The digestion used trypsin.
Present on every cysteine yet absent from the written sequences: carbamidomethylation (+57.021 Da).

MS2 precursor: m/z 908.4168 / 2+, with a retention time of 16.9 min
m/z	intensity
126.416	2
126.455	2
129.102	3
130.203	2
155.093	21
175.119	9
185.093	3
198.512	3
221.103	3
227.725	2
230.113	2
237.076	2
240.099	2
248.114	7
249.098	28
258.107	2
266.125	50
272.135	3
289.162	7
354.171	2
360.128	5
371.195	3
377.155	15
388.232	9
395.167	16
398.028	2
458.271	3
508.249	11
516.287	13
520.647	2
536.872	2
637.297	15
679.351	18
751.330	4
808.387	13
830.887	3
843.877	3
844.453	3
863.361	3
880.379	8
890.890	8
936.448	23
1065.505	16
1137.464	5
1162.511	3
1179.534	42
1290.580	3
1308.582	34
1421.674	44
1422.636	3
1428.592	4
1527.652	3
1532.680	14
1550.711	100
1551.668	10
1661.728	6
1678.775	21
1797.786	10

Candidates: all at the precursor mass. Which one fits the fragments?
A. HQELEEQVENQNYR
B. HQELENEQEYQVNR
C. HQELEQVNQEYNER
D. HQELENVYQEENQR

B
The matched b and y ions number 10 for A, 22 for B, 10 for C and 12 for D.

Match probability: 0.99
What each peak is:
175.119	y1
230.113	int QE-CO
240.099	int QE-H2O
248.114	b2-H2O
249.098	b2-NH3
258.107	int QE
266.125	b2
272.135	y2-NH3
289.162	y2
371.195	int QEL
377.155	b3-H2O
388.232	y3
395.167	b3
508.249	b4
516.287	y4
637.297	b5
679.351	y5
751.330	b6
808.387	y6
830.887	y13-H2O++
863.361	b7-NH3
880.379	b7
936.448	y7
1065.505	y8
1137.464	b9
1162.511	y9-NH3
1179.534	y9
1290.580	y10-H2O
1308.582	y10
1421.674	y11
1428.592	b11
1527.652	b12
1532.680	y12-H2O
1550.711	y12
1661.728	y13-NH3
1678.775	y13